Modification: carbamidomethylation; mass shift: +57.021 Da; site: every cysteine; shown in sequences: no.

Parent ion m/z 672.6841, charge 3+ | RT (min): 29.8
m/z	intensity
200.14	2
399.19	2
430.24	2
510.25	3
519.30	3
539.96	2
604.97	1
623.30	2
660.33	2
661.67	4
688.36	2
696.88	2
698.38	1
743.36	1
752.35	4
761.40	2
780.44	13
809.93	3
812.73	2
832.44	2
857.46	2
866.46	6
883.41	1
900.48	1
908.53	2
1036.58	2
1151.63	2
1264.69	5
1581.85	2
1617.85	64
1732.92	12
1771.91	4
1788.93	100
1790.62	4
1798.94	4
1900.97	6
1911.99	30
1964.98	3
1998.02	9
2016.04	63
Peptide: NIGNPQQLDQKPITFFR
Conf.: secure
PTMs: none
Theoretical neutral mass: 2015.0589 Da
Precursor error: -14.1 ppm
Matched intensity: 72%
Bonds covered: 9 of 16
Measured neutral mass: 2015.030 Da
Specificity: one end was not made by the enzyme
Residues whose order the peaks leave open: N1-I2, P5-Q6, P12-R17
Peak annotations:
200.14 → a2
399.19 → b4
688.36 → y11-NH3++
696.88 → y11++
780.44 → y6
857.46 → y14-H2O++
866.46 → y14++
908.53 → y7
1036.58 → y8
1151.63 → y9
1264.69 → y10
1617.85 → y13
1771.91 → y15-NH3
1788.93 → y15
2016.04 → prec

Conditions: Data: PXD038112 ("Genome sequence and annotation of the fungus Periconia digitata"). The sample was sourced from Periconia digitata. Sample details: strain: Y3 (CNCM I-4278); material: mycelium. The digesting enzyme was trypsin. Source instrument: timsTOF Pro.